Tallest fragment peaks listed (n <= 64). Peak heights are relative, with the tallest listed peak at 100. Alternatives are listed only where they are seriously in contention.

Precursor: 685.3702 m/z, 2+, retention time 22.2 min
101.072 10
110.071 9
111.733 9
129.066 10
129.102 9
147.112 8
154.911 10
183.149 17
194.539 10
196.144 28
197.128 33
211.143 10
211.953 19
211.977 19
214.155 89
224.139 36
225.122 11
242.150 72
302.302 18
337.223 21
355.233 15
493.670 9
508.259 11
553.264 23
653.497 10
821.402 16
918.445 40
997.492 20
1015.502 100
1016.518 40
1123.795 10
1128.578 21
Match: QILPPGSVDNTTK
Certainty: high, 90%
Formula: C59H100N16O21
Monoisotopic mass: 1368.7249 Da
Precursor mass error: +0.7 ppm
Intensity explained: 69%
Bond coverage: 5 of 12
Order taken from the database: Q1-I2, G6-T12
Fragment annotation:
101.072 10 a(1)
110.071 9 ?
111.733 9 ?
129.066 10 ?
129.102 9 y(1)-H2O
147.112 8 y(1)
154.911 10 ?
183.149 17 internal LP-CO
194.539 10 ?
196.144 28 ?
197.128 33 ?
211.143 10 internal LP
211.953 19 ?
211.977 19 ?
214.155 89 a(2)
224.139 36 b(2)-H2O
225.122 11 b(2)-NH3
242.150 72 b(2)
302.302 18 ?
337.223 21 b(3)-H2O
355.233 15 b(3)
493.670 9 ?
508.259 11 y(10) 2+
553.264 23 internal PPGSVD
653.497 10 ?
821.402 16 y(8)
918.445 40 y(9)
997.492 20 y(10)-H2O
1015.502 100 y(10)
1016.518 40 ?
1123.795 10 ?
1128.578 21 y(11)

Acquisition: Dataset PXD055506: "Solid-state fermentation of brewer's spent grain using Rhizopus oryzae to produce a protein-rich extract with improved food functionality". Species in the dataset: Hordeum vulgare and Rhizopus arrhizus. Brewer's spent grain, a brewing side stream, was fermented in solid state with the edible fungus Rhizopus oryzae to make a protein-rich extract for food use. Proteomics characterised the protein composition of raw and fermented spent grain and of protein extracts made from fermented and non-fermented grain, including different fermentation times. Conditions of this sample: treatment: solid-state fermentation with Rhizopus oryzae; material: brewer's spent grain. The enzyme used for digestion was trypsin. Fragment spectra were generated by HCD and measured on Q Exactive HF.